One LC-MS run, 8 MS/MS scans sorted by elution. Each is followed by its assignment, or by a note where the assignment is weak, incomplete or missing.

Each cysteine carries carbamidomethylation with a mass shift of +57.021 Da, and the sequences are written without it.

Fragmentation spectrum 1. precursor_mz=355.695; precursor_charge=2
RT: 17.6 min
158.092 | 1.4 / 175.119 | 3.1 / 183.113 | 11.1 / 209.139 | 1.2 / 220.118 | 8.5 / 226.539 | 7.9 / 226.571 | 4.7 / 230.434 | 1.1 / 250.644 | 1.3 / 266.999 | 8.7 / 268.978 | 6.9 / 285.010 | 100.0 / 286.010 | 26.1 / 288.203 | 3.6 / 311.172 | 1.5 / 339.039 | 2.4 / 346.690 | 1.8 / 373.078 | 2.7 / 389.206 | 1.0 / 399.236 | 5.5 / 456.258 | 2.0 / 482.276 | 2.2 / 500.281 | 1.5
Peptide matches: {"GGKAYSK": "40%"}
Precursor neutral mass: 709.375 Da
Identified fragments: 346.690 precursor-H2O(2+)

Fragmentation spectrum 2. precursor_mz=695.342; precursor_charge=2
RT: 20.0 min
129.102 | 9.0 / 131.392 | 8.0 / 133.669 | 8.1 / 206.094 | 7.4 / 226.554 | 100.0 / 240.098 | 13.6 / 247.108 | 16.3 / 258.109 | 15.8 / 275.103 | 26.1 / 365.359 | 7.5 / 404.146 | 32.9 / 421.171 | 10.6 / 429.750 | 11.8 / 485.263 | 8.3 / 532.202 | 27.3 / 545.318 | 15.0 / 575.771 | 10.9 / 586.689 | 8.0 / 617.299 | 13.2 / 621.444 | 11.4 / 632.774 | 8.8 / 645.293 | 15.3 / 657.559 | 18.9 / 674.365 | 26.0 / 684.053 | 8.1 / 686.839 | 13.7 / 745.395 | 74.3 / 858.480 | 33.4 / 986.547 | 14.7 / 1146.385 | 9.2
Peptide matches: {"[Acetyl]-EVM[Oxidation]NLMEQPIK": "60%"}
Precursor neutral mass: 1388.669 Da
Identified fragments: 129.102 y1-H2O | 429.750 y7(2+) | 532.202 b4 | 617.299 a5 | 645.293 b5 | 686.839 precursor-NH3(2+) | 745.395 y6 | 858.480 y7

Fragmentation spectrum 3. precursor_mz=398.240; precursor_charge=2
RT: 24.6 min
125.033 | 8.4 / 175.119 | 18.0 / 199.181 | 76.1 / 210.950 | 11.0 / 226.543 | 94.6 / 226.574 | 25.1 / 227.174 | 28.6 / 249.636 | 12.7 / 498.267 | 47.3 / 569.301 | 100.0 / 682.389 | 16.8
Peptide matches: {"IIAPPER": "80%"}
Precursor neutral mass: 794.465 Da
Identified fragments: 175.119 y1 | 199.181 a2 | 227.174 b2 | 249.636 y4(2+) | 498.267 y4 | 569.301 y5 | 682.389 y6

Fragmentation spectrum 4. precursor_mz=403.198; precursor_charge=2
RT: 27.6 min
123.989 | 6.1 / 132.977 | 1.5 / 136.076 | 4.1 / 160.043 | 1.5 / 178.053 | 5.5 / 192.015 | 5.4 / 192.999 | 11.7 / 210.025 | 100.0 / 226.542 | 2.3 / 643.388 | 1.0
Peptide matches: unknown
Precursor neutral mass: 804.381 Da

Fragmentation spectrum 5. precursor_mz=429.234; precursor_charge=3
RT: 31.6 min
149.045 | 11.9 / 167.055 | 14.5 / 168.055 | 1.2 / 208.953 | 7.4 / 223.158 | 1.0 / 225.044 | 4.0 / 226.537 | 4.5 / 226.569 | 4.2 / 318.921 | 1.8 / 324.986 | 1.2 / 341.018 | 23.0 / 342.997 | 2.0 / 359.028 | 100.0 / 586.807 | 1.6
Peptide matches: {"LQRLEDELNR": "60%"}
Precursor neutral mass: 1284.680 Da
Identified fragments: 586.807 y9(2+)

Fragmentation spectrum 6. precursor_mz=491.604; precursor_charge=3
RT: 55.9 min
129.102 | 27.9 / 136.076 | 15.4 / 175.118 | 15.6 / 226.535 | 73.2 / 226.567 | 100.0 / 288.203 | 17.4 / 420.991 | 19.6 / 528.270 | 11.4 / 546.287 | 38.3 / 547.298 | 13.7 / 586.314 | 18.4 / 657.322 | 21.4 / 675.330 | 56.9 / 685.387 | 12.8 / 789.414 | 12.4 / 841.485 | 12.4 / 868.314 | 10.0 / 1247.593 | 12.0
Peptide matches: {"NTKIEVLEEELR": "99%"}
Precursor neutral mass: 1471.790 Da
Identified fragments: 175.118 y1 | 288.203 y2 | 546.287 y4 | 586.314 b5 | 657.322 y5-H2O | 675.330 y5 | 685.387 b6

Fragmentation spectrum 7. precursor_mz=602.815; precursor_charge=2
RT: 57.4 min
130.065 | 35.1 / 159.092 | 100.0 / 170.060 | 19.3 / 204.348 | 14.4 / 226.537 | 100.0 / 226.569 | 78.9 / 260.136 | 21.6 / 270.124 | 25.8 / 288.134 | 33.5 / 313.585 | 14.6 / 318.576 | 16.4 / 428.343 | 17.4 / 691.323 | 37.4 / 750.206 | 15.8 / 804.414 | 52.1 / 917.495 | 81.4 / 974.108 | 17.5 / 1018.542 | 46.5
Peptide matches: {"WTRELSAWR": "90%"}
Precursor neutral mass: 1203.615 Da
Identified fragments: 159.092 W immonium | 260.136 y4(2+) | 270.124 b2-H2O | 288.134 b2 | 917.495 y7 | 1018.542 y8

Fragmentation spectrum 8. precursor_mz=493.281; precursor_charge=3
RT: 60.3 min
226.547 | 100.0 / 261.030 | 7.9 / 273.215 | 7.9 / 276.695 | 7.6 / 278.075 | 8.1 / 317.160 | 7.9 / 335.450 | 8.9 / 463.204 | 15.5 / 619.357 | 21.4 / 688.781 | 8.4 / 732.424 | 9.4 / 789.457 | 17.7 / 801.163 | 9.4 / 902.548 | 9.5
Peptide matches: {"LPNNHIGISFIPR": "90%"}
Precursor neutral mass: 1476.821 Da
Identified fragments: 463.204 int(PNNH) | 619.357 y5 | 789.457 y7 | 902.548 y8

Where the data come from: The proteins had been digested by trypsin. Source instrument: Orbitrap Exploris 480.